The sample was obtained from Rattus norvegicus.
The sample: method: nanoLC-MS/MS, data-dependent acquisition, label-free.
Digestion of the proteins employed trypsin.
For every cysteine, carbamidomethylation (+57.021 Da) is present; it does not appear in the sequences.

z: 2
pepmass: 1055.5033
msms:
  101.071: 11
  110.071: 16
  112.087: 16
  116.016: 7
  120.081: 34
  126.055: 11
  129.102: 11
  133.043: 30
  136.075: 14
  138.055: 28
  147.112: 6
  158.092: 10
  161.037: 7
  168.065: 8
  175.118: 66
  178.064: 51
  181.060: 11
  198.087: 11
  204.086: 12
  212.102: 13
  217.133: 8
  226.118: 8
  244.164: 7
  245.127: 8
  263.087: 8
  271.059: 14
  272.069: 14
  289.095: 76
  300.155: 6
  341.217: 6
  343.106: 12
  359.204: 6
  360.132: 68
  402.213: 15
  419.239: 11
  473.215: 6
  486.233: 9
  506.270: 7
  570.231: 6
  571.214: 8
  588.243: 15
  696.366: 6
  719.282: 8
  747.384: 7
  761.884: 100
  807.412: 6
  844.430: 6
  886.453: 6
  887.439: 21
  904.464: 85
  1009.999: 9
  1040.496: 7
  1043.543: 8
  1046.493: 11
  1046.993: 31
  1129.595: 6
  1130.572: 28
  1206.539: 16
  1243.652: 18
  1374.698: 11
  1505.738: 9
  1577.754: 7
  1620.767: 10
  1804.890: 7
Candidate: CQALDMMISRPPGFSPFR (near certain)
Chemical formula: C92H144N26O25S3
Theoretical neutral mass: 2108.9958 Da
Precursor error: -1.8 ppm
Matched intensity: 75%
Bonds covered: 10 of 17
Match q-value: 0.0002
Stretches of unproven order: C1-Q2, M7-R10, P12-F14, P16-F17
Labelled peaks: 101.071 immonium Q | 112.087 immonium R-NH3 | 120.081 immonium F | 133.043 a1+ | 158.092 y1-NH3+ | 175.118 y1+ | 217.133 int(PF-CO) | 245.127 int(PF) | 263.087 int(MM) | 272.069 b2-NH3+ | 289.095 b2+ | 300.155 int(ALD) | 343.106 b3-NH3+ | 360.132 b3+ | 402.213 y3-NH3+ | 419.239 y3+ | 473.215 b4+ | 486.233 int(PPGFS) | 506.270 y4+ | 570.231 b5-H2O+ | 571.214 b5-NH3+ | 588.243 b5+ | 696.366 y12++ | 719.282 b6+ | 761.884 y13++ | 807.412 y7+ | 886.453 y8-H2O+ | 887.439 y8-NH3+ | 904.464 y8+ | 1043.543 y9-NH3+ | 1046.493 p-H2O++ | 1046.993 p-NH3++ | 1129.595 y10-H2O+ | 1130.572 y10-NH3+ | 1206.539 b10+ | 1243.652 y11-NH3+ | 1374.698 y12-NH3+ | 1505.738 y13-NH3+ | 1620.767 y14-NH3+ | 1804.890 y16-NH3+